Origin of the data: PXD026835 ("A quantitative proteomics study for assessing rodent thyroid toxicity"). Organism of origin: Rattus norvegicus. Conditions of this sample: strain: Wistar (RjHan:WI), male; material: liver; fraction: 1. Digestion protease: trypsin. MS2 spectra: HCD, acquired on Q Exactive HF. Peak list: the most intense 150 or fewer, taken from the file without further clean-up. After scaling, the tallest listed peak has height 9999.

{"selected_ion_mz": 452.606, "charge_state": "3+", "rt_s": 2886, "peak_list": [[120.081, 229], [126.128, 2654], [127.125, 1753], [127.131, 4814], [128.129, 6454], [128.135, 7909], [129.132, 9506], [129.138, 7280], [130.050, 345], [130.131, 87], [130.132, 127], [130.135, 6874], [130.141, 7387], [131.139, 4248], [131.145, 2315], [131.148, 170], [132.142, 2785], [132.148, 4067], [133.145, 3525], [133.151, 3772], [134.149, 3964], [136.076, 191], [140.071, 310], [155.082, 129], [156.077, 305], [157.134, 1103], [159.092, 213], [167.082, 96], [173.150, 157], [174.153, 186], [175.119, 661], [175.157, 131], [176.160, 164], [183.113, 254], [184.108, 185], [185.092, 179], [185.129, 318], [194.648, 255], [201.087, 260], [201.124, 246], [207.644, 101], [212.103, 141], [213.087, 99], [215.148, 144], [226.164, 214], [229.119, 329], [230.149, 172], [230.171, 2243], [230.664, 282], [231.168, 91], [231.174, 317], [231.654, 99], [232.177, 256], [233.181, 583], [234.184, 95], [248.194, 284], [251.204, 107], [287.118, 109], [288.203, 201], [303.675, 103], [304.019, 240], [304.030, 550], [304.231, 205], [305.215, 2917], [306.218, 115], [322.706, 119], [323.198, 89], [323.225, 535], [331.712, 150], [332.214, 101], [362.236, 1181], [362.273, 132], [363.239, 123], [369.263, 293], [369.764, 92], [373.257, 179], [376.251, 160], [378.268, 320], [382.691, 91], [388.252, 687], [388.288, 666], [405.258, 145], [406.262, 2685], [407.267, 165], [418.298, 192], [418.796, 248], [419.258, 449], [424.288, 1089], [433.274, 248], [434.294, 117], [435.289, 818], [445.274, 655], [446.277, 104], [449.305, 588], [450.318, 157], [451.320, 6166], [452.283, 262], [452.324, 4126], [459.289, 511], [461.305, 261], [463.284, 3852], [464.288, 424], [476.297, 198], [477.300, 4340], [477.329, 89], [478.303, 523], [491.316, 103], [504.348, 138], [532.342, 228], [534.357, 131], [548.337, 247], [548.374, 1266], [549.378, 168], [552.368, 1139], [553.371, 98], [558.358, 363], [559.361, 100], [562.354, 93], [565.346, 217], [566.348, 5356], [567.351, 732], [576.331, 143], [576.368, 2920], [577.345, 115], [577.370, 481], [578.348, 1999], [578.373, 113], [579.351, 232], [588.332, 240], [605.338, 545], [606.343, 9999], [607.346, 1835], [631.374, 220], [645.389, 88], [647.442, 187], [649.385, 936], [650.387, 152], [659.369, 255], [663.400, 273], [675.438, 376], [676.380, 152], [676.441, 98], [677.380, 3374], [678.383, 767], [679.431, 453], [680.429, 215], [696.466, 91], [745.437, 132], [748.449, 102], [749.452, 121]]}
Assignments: 226.164 -> y1^2+ | 566.348 -> y2 | 679.431 -> y3 | 406.262 -> b1 | 477.300 -> b2 | 606.343 -> b3 | 677.380 -> b4 | 434.294 -> y1-NH3 | 548.337 -> y2-H2O | 459.289 -> b2-H2O | 588.332 -> b3-H2O | 659.369 -> b4-H2O | 378.268 -> a1 | 449.305 -> a2 | 578.348 -> a3 | 649.385 -> a4 | 157.134 -> internal AL-CO | 185.129 -> internal AL | 201.087 -> internal AE | 201.124 -> internal LD-CO | 229.119 -> internal LD | 305.215 -> tag ion | 126.128 -> reporter ion | 127.125 -> reporter ion | 127.131 -> reporter ion | 128.129 -> reporter ion | 128.135 -> reporter ion | 129.132 -> reporter ion | 129.138 -> reporter ion | 130.131 -> reporter ion | 130.132 -> reporter ion | 130.135 -> reporter ion | 130.141 -> reporter ion | 131.139 -> reporter ion | 131.145 -> reporter ion | 131.148 -> reporter ion | 132.142 -> reporter ion | 132.148 -> reporter ion | 133.145 -> reporter ion | 133.151 -> reporter ion | 134.149 -> reporter ion | 306.218 -> tag ion isotope | 407.267 -> b1 isotope | 478.303 -> b2 isotope | 567.351 -> y2 isotope | 579.351 -> a3 isotope | 607.346 -> b3 isotope | 650.387 -> a4 isotope | 678.383 -> b4 isotope | 680.429 -> y3 isotope
Plausible peptides: {"[TMTpro]-TAEALDK[TMTpro]": "high"}
Theoretical neutral mass: 1354.7953 Da
Share of listed intensity explained: 73%
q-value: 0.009
Neutral mass: 1354.796 Da
Order not shown by the fragments: none